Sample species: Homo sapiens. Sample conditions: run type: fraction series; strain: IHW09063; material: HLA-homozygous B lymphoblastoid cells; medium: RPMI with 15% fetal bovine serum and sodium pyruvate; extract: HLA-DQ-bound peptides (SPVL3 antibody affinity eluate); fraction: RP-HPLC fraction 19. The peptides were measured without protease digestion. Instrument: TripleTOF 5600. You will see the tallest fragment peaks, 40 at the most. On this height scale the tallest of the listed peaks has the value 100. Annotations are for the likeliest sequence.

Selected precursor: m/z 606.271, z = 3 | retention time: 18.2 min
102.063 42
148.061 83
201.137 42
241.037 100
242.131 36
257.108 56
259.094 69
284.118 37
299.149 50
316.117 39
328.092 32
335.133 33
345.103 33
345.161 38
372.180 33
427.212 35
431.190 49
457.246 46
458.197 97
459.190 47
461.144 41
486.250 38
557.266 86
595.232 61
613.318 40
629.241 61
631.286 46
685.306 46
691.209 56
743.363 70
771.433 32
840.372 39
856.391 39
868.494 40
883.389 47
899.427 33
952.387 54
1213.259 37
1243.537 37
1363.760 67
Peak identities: y1 = 148.061 | y2-H2O = 259.094 | y3-H2O = 316.117 | b3 = 345.103 | b4 = 458.197 | b5 = 557.266 | b6 = 685.306 | y12-NH3 = 1243.537
Proposed peptide: DNDIVQGAEDQGIQGEE
Reliability: 90%
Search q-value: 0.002 | Protein match: Golgi integral membrane protein 4 (GOLIM4, O00461) | Protein positions: 487-503 | Observed mass: 1815.791 Da